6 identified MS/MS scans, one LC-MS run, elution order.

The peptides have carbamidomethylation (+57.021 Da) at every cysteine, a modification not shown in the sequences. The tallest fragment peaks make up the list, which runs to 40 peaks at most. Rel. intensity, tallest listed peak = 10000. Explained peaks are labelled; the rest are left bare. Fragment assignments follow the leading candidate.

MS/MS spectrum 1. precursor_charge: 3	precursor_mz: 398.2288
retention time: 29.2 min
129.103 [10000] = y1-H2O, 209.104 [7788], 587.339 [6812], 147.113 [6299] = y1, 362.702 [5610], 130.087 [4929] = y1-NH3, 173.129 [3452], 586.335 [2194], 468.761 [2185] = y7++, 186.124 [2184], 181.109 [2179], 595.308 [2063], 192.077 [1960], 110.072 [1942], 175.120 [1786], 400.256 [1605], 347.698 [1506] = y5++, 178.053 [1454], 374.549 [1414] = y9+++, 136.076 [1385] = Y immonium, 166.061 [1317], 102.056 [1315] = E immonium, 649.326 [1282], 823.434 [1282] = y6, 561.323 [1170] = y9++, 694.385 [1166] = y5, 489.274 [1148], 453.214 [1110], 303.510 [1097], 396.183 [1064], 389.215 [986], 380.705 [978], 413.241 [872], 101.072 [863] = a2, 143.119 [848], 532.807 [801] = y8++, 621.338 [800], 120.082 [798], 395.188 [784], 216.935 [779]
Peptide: AGKIEYRLDK, probability 99%
Theoretical neutral mass: 1191.6612 Da; Order not shown by the fragments: Y6-D9

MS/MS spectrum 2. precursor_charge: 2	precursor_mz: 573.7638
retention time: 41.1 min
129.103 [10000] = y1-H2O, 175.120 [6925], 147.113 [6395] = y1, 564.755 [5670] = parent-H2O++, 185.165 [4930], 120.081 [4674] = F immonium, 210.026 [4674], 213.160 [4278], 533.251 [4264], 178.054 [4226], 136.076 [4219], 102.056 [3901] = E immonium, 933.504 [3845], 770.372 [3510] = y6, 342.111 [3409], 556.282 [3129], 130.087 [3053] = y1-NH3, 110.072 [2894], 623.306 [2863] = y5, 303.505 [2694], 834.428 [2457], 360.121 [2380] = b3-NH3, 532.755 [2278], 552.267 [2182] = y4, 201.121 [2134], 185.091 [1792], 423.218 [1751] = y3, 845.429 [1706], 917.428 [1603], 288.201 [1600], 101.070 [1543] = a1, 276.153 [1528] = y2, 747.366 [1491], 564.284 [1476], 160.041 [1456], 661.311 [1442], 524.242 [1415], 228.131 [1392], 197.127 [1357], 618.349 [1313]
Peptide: QTM[+15.9949]FAEFEK, probability 99%
Theoretical neutral mass: 1145.5063 Da; Order not shown by the fragments: Q1-M3

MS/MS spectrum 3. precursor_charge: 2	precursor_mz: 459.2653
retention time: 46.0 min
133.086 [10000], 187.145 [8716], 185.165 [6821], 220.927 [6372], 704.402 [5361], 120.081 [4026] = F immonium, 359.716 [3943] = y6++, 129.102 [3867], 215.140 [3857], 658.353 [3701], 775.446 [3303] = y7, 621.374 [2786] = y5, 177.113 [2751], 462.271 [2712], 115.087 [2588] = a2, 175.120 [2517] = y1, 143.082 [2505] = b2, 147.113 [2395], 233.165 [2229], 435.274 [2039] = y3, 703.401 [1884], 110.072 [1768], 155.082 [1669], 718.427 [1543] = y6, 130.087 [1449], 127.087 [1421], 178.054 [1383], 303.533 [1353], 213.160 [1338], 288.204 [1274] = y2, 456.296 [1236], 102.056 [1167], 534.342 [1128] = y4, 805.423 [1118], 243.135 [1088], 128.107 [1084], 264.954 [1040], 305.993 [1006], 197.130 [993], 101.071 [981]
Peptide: AAGPSVFLR, probability 99%
Theoretical neutral mass: 916.5131 Da; Source protein: Aldo/keto reductase (KB449_29260, A0ABT6TQE8); Position in protein: 243-251; Order not shown by the fragments: none

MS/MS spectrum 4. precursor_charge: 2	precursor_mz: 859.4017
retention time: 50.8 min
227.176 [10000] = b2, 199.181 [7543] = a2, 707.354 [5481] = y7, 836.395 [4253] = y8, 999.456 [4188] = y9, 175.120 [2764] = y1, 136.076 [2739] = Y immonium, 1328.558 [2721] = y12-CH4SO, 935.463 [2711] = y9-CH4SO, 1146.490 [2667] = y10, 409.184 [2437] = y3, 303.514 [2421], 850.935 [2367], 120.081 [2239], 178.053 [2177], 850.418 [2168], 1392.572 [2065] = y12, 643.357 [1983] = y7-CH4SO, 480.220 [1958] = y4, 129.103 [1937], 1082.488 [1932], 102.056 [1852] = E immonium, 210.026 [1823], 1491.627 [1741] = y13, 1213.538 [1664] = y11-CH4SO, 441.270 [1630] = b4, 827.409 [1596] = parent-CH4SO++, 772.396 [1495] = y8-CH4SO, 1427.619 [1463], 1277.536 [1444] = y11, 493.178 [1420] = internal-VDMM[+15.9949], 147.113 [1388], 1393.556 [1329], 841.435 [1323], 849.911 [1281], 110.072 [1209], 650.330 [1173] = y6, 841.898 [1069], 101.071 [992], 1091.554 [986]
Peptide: LIVDMM[+15.9949]YEGGLASM[+15.9949]R, probability 98%
Theoretical neutral mass: 1716.7885 Da; Source protein: Ketol-acid reductoisomerase (NADP(+)) (ilvC, A0ABT6TK08); Position in protein: 234-248; Order not shown by the fragments: G10-L11, S13-M14

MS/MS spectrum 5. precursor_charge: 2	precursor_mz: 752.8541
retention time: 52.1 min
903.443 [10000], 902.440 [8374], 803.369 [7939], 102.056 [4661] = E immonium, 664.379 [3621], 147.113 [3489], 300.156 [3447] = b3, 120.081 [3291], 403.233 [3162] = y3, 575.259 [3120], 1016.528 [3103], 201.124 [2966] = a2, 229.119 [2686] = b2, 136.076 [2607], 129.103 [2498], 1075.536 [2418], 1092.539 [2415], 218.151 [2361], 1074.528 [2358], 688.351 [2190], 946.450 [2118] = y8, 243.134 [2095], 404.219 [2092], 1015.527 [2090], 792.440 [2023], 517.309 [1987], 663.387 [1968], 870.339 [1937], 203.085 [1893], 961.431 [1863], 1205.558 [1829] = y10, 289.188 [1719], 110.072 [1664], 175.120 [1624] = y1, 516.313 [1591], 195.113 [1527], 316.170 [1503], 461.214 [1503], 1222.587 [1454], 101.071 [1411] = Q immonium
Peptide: DIAMQEVDEAIDR, probability 90%
Theoretical neutral mass: 1503.6875 Da; Source protein: ATP-dependent zinc metalloprotease FtsH (ftsH, A0ABT6TR96); Position in protein: 395-407; Order not shown by the fragments: D1-I2, M4-Q5, E6-A10, I11-D12

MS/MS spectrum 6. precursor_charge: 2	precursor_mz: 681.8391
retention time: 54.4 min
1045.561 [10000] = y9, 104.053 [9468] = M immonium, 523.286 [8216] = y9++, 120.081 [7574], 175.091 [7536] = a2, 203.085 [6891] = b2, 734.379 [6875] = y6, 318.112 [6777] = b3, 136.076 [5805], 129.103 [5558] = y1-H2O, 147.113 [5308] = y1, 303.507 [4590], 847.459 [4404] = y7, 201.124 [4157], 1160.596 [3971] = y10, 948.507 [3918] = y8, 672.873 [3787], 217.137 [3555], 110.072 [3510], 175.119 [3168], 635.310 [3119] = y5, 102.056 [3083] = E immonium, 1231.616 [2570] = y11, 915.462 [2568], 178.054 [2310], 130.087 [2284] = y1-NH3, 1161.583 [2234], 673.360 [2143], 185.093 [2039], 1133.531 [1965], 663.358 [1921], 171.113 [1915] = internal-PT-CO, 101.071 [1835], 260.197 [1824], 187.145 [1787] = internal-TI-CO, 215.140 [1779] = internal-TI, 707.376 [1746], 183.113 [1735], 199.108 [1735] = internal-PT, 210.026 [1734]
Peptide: MADPTIVEEVMK, probability 99%
Theoretical neutral mass: 1361.6571 Da; Source protein: Pyridoxal 5'-phosphate synthase subunit PdxS (pdxS, A0ABT6TR61); Position in protein: 60-71; Order not shown by the fragments: E8-M11

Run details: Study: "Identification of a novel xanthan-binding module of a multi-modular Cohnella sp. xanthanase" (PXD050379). Biological source: Cohnella sp. Sample conditions: strain: 56 VKM B-36720; genome: JAZDQE000000000; material: culture supernatant (secretome); extract: in-gel tryptic digest. Digestion: trypsin. Spectra were recorded on Q Exactive HF using HCD fragmentation.